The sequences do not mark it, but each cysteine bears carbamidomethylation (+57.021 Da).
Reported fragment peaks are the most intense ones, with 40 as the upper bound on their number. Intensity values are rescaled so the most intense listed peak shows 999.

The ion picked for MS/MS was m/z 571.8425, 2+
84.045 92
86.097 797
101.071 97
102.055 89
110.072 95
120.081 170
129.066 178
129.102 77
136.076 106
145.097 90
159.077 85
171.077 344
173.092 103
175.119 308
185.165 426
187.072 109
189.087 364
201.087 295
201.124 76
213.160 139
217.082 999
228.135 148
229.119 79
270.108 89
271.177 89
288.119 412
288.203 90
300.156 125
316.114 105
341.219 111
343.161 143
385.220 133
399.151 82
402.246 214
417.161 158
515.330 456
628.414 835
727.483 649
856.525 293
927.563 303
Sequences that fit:
1. LVNDLLQLSK, 0.60
Neutral mass: 1141.670 Da
Fragment annotation:
b2 213.160
y1-H2O 129.102
a2 185.165
imm. Q-NH3 84.045
imm. L/I 86.097
imm. Q 101.071

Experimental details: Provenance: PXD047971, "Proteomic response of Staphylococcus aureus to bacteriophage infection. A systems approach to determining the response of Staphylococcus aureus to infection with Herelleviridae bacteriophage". The sample was obtained from Staphylococcus aureus. Digestion protease: trypsin. For these measurements the instrument was Q Exactive HF.